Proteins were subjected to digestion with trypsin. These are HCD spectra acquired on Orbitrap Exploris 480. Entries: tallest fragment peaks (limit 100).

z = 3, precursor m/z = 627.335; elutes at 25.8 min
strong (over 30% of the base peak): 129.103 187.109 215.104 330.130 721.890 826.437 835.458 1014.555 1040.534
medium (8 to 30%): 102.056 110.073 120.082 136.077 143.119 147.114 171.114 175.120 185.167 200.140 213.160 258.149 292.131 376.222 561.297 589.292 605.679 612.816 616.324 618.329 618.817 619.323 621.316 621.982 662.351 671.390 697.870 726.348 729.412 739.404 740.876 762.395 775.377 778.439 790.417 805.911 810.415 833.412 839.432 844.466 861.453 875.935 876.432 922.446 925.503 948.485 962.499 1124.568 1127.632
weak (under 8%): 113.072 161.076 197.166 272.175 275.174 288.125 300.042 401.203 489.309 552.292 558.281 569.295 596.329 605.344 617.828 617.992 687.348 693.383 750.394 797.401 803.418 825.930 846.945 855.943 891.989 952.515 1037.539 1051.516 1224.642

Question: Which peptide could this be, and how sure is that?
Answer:
1. VAVSEAVSNAIIHGYHGR	near certain, 99%

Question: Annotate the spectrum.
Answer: 171.114 = b2; 136.077 = Imm-Y; 805.911 = y15 2+; 697.870 = y13 2+; 143.119 = a2; 839.432 = y7; 726.348 = y6; 762.395 = y14 2+; 612.816 = y11 2+; 589.292 = y5; 102.056 = Imm-E; 175.120 = y1; 110.073 = Imm-H; 662.351 = y12 2+; 1224.642 = y11; 797.401 = y15-NH3 2+; 952.515 = y8; 569.295 = y10 2+

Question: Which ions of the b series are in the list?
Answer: b2.

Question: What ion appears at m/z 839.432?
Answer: That's y7 at m/z 839.432, in other words the last 7 residues (IHGYHGR), charge 1+.